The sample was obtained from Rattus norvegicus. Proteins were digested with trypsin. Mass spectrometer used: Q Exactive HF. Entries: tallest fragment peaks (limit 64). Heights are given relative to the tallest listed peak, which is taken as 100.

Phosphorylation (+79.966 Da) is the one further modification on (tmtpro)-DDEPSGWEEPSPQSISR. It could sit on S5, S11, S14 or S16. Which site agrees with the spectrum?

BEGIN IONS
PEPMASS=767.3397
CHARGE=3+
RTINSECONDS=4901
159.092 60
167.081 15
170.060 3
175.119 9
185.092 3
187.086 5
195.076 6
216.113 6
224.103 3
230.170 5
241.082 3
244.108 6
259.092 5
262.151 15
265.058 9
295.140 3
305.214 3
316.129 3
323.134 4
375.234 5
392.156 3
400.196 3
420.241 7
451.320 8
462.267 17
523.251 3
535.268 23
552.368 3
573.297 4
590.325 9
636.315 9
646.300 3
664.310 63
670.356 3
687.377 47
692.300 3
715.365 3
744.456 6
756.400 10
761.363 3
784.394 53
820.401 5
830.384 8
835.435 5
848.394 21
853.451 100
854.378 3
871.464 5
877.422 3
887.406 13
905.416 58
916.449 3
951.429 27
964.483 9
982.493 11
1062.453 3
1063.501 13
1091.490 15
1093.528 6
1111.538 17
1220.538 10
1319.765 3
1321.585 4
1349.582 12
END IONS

Localization to S11 is in line with y4 at 462.267, y5 at 590.325 and y6 at 687.377; localization to S14 is not. Looking at y2 at 262.151, y4 at 462.267 and y6 at 687.377, the match is with S11, not with S16. b5 at 848.394, b6 at 905.416 and y8 at 951.429 will fit S11 but will not fit S5. The modification is assigned to S11: (tmtpro)-DDEPSGWEEPS(ph)PQSISR.

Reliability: very strong
Marked peaks: y8-H3PO4 (853.451); b3 (664.310); imm W (159.092); b6 (905.416); y6 (687.377); y8 (951.429); b2 (535.268); b5 (848.394); y10-H3PO4 (1111.538); y4 (462.267); PS-H2O internal (167.081); b7 (1091.490); y2 (262.151); a7 (1063.501); b6-H2O (887.406); b9 (1349.582); y9-H3PO4 (982.493); b8 (1220.538); y7-H3PO4 (756.400); PS(ph) internal (265.058); y1 (175.119); a3 (636.315); y5 (590.325); b5-H2O (830.384); b1 (420.241); GW-CO internal (216.113); GW internal (244.108); a5 (820.401); y3 (375.234); EE internal (259.092); y5-NH3 (573.297); a9 (1321.585); EE-H2O internal (241.082); a6 (877.422); b3-H2O (646.300); y6-NH3 (670.356); WE internal (316.129); cleaved tag (305.214); y9-H2O (1062.453); b4 (761.363); PS internal (185.092); y7 (854.378)